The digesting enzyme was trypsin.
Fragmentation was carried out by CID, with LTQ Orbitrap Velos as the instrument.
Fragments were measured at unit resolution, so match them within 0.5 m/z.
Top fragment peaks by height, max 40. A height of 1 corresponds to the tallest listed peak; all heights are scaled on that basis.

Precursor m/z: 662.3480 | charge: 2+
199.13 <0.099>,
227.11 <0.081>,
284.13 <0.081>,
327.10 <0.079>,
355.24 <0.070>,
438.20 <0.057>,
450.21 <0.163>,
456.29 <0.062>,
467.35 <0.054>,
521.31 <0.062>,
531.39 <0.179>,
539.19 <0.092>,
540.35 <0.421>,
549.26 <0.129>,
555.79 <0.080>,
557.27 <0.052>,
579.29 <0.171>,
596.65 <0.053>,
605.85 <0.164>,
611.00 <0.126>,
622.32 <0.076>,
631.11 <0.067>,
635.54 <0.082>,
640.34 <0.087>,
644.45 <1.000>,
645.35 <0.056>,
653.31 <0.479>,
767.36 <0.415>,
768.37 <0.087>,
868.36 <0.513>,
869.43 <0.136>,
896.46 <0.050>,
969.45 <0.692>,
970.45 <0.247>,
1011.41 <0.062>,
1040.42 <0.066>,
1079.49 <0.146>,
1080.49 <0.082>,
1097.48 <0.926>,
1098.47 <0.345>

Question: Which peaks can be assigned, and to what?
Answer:
450.21,y3 +FQR
579.29,y4 +E
767.36,y6 +TS
868.36,y7 +T
969.45,y8 +T
1040.42,y9 +A
1097.48,y10 +G
549.26,y10^2
605.85,y11^2 +I
227.11,b2 +LI
284.13,b3 +G
355.24,b4 +A
456.29,b5 +T
557.27,b6 +T
1079.49,y10-H2O
438.20,b5-H2O
539.19,b6-H2O
640.34,b7-H2O
199.13,a2
327.10,a4
653.31,precursor-H2O^2
768.37,y6 13C
869.43,y7 13C
970.45,y8 13C
1098.47,y10 13C

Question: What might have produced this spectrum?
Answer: LIGATTTSEFQR [very high]